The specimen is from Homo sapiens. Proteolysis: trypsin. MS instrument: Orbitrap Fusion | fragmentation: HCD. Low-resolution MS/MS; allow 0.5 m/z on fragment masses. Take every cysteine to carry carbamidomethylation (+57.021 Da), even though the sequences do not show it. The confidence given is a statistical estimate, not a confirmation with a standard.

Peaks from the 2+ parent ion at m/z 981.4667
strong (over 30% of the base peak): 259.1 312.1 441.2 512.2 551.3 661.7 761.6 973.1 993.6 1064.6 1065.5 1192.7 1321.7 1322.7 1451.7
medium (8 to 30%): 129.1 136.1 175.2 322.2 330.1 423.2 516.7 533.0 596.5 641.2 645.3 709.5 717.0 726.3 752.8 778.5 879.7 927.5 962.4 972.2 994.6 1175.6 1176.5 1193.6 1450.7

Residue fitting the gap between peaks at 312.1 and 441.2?
The spacing of 129.1 matches glutamate (E), whose residue mass is 129.0.

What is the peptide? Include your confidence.
1. [-17.0265]-QAEEAEEQSNVNLSKFR | confident, 99%

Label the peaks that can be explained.
y9	1064.6
y13^2	761.6
b5	512.2
b4	441.2
y9 iso1	1065.5
b3	312.1
y10	1192.7
y11	1321.7
y11^2	661.7
y11 iso1	1322.7
y12-H2O^2	717.0
y12	1450.7
y10 iso1	1193.6
y1	175.2
b6	641.2
y10-NH3	1175.6
y12^2	726.3
y9^2	533.0
b4-H2O	423.2
y2	322.2

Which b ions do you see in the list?
b3, b4, b5 and b6.

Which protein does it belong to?
Myosin-1 (MYH1, P12882), residues 1885 to 1901.